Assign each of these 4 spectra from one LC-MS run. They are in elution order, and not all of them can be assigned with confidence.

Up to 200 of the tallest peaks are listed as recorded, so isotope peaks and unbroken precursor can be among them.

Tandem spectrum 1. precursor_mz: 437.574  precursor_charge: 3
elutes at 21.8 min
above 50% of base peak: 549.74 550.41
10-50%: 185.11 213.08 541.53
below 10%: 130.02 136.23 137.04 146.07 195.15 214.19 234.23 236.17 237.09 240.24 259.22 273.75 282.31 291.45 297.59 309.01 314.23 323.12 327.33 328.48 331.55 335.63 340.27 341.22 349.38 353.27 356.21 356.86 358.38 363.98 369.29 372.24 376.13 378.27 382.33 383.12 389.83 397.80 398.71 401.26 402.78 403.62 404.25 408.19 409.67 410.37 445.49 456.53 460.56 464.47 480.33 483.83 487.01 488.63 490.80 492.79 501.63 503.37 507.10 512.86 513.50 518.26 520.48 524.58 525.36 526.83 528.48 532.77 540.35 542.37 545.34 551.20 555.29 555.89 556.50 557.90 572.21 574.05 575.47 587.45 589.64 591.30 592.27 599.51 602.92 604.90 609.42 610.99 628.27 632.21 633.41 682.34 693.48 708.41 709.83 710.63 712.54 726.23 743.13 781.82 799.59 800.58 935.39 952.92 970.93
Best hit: no confident match

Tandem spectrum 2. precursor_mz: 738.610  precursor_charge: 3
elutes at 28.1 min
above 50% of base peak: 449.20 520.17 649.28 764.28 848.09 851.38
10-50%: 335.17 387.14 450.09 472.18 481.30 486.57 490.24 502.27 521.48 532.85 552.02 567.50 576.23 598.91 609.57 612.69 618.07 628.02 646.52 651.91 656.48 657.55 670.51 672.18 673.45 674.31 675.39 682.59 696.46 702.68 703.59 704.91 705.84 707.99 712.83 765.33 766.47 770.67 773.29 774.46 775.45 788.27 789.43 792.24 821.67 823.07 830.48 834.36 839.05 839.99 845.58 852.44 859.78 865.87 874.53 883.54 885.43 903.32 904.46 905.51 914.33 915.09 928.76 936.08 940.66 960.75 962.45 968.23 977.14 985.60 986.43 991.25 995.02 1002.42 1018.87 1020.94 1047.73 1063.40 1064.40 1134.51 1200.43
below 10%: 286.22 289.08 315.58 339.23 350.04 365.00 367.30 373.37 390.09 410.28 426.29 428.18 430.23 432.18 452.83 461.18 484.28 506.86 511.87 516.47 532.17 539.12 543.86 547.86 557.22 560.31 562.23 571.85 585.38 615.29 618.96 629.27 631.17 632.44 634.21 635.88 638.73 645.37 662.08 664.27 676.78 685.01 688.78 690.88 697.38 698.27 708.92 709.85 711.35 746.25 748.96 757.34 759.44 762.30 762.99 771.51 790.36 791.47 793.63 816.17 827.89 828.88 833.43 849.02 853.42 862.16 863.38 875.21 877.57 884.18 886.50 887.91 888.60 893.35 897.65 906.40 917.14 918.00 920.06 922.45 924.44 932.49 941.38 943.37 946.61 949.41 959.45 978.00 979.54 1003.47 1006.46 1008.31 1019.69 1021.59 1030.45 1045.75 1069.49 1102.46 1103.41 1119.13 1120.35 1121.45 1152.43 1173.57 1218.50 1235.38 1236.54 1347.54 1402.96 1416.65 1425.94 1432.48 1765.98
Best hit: LLC(cam)N(deam)GDNDC(cam)GDQSDEANC(cam)R (confidence 0.90)
Mods: carbamidomethylation on C3, deamidation on N4, carbamidomethylation on C9 and carbamidomethylation on C18 | Molecular formula: C81H128N28O39S3
Annotated peaks:
335.17: y2
449.20: y3
520.17: y4
649.28: y5
764.28: y6
851.38: y7
979.54: y8
490.24: y8++
547.86: y9++
576.23: y10++
656.48: y11++
914.33: y16++
387.14: b3
502.27: b4
674.31: b6
788.27: b7
903.32: b8
1063.40: b9
532.17: b9++
1235.38: b11
682.59: b12++
848.09: b15++
883.54: b16++
432.18: y3-NH3
746.25: y6-H2O
834.36: y7-NH3
905.51: y16-H2O++
1103.41: b10-NH3
673.45: b12-H2O++
1432.48: b13-H2O
774.46: b14-H2O++
839.05: b15-H2O++
450.09: y3 M+1
675.39: b6 M+1
765.33: y6 M+1
852.44: y7 M+1
904.46: b8 M+1
1064.40: b9 M+1

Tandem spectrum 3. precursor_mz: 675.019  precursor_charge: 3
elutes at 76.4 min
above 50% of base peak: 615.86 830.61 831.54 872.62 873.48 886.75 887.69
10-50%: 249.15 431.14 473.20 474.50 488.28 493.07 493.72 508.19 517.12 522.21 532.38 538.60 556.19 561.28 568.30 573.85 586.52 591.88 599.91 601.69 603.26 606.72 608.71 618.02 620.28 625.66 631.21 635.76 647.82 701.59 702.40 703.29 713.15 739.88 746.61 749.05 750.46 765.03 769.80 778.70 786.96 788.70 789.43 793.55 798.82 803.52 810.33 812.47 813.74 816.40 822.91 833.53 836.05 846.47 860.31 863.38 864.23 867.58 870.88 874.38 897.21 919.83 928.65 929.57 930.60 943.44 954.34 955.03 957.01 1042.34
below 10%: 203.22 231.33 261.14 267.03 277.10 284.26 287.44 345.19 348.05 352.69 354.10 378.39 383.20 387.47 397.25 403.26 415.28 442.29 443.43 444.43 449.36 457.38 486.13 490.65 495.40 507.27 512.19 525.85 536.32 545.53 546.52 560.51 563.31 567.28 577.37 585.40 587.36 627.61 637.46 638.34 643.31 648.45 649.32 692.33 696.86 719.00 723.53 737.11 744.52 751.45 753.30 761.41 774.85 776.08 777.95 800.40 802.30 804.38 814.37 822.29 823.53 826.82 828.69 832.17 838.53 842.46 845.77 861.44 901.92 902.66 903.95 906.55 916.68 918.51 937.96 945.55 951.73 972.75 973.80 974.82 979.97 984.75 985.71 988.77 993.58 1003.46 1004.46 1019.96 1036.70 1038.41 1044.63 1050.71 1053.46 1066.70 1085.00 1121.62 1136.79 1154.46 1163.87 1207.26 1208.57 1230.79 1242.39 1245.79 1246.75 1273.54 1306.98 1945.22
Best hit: LAVTTHGLPC(cam)LAWAS(fo)AQAK (confidence 0.70) / LAVTTHGLPC(cam)LAWASAQAK(fo) (confidence 0.15)
The doubt is over which residue is modified.
Annotated peaks (top candidate):
532.38: y5
603.26: y6
789.43: y7
860.31: y8
567.28: y10++
1230.79: y11
615.86: y11++
769.80: y14++
870.88: y16++
284.26: b3
793.55: b8
1050.71: b10
525.85: b10++
1163.87: b11
618.02: b12++
746.61: b14++
585.40: y6-H2O
842.46: y8-H2O
872.62: b9-H2O
830.61: b16-H2O++
861.44: y8 M+1

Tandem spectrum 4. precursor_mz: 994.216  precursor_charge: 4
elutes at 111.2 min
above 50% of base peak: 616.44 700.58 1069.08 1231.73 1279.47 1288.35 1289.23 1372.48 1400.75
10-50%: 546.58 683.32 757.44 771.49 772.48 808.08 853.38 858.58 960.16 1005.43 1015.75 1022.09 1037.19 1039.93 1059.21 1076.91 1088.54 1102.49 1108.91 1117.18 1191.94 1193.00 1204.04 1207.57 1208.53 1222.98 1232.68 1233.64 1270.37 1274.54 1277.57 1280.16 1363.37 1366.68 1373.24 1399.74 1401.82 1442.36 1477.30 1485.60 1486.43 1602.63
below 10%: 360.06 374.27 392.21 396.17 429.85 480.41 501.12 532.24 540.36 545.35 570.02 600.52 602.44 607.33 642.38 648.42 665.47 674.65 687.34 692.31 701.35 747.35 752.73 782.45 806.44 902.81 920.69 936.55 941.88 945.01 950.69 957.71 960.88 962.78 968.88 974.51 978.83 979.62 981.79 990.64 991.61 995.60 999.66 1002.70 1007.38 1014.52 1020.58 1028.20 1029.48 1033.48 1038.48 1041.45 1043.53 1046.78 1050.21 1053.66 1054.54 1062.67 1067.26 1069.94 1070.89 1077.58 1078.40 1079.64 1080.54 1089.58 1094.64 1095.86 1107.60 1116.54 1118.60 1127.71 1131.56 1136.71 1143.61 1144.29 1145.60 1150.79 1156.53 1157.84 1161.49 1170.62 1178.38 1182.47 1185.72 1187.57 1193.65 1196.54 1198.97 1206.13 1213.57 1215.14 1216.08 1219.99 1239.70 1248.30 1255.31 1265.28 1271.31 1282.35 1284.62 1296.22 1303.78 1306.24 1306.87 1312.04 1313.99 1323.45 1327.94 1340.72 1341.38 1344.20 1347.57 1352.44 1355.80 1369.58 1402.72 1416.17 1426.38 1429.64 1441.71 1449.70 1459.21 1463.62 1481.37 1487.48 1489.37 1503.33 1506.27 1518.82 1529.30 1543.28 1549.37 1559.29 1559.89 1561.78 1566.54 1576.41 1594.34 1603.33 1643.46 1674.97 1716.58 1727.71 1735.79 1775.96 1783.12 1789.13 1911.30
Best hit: LHDNQN(-nh3)GWSGDSAPVELILSDETLPAPEFSPEPESGR (confidence 0.15) / LHDN(-nh3)QNGWSGDSAPVELILSDETLPAPEFSPEPESGR (confidence 0.15) / LHDNQ(-nh3)NGWSGDSAPVELILSDETLPAPEFSPEPESGR (confidence 0.05)
The doubt is over which residue is modified.
Annotated peaks (top candidate):
545.35: y5
771.49: y7
858.58: y8
1005.43: y9
616.44: y11++
1399.74: y13
700.58: y13++
1441.71: y27++
480.41: b4
1207.57: b11
683.32: b13++
1561.78: b15
1015.75: b19++
1059.21: b20++
1288.35: b24++
1372.48: b26++
1485.60: b28++
1602.63: b30++
1284.62: y12-H2O
1277.57: b12-NH3
1050.21: b20-H2O++
1279.47: b24-H2O++
1327.94: b25-H2O++
1363.37: b26-H2O++
1231.73: y11 or b23++
772.48: y7 M+1

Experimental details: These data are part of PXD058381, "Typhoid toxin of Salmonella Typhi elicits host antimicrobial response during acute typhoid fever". The origin of the sample is Homo sapiens. Plasma proteomics of human participants challenged with wild-type toxigenic or toxin-negative Salmonella Typhi, compared with uninfected baseline samples. The study asks which host proteins are released in response to typhoid toxin during bacteraemia. Enzyme: trypsin. The mass spectrometer used was LTQ Orbitrap Elite, with CID as the fragmentation method. Low-resolution MS/MS; allow 0.5 m/z on fragment masses.